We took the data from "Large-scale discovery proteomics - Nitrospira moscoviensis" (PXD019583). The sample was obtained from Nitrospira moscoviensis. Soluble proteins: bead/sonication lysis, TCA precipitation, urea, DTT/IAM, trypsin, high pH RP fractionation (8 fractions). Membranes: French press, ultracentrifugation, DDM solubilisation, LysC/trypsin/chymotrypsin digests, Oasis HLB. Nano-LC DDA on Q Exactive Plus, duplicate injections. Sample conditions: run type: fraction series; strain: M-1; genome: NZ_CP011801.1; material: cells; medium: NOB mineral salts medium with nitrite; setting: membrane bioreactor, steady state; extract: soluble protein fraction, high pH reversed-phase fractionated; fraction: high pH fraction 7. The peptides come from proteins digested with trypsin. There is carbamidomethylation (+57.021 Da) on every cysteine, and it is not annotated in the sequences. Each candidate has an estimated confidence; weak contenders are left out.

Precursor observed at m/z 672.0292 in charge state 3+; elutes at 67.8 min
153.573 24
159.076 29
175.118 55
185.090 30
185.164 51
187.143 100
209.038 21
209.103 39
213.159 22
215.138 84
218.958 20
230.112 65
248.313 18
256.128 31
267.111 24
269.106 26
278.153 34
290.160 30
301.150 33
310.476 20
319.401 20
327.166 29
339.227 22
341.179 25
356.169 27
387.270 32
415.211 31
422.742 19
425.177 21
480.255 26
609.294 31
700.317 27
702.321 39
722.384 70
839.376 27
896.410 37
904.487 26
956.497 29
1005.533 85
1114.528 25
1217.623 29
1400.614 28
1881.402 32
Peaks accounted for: y1 at 175.118, a2 at 187.143, b2 at 215.138, internal KPD at 341.179, internal FHA at 356.169, y4 at 480.255, y5 at 609.294, y6 at 722.384, y9 at 1005.533, y11 at 1217.623
Candidate: TLFHAVKPDPSVLEFASR
Estimated probability: 90%
Runners-up: none close
Modifications: none
Monoisotopic mass: 2013.0684 Da
Precursor error: -1.3 ppm
Backbone bonds with an ion: 7 of 17
Source protein: Type I restriction enzyme endonuclease subunit (NITMOv2_1464, A0A0K2GA96)
Position in protein: 792-809
Precursor neutral mass: 2013.066 Da